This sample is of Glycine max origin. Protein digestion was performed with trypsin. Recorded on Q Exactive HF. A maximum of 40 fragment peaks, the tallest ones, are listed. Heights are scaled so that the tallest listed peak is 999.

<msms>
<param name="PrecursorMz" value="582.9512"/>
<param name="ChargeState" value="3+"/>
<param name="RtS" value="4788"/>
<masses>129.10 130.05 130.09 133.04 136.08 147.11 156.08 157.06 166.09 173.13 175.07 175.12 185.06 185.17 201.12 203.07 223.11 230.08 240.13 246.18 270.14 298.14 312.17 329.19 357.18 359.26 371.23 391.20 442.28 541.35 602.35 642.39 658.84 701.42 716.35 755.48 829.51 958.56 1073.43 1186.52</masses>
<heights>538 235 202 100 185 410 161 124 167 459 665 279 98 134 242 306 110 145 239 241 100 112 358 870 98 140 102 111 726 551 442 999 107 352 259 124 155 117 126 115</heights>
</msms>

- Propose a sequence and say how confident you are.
  DSLDNDEEKVGADIVK [very strong]

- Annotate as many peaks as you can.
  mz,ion
147.11,y1 +K
246.18,y2 +V
359.26,y3 +I
602.35,y6 +GAD
701.42,y7 +V
829.51,y8 +K
958.56,y9 +E
658.84,y12^2 +NDE
716.35,y13^2 +D
203.07,b2 +DS
129.10,y1-H2O
130.09,y1-NH3
185.06,b2-H2O
298.14,b3-H2O
175.07,a2
357.18,GADI internal
Likely co-fragmented peptide: EKLENAGC(+57.02)SLTVLPGR/3 at m/z 581.97, with y1 175.12, y3 329.19, b3 371.23, y4 442.28, y5 541.35, y6 642.39, y7 755.48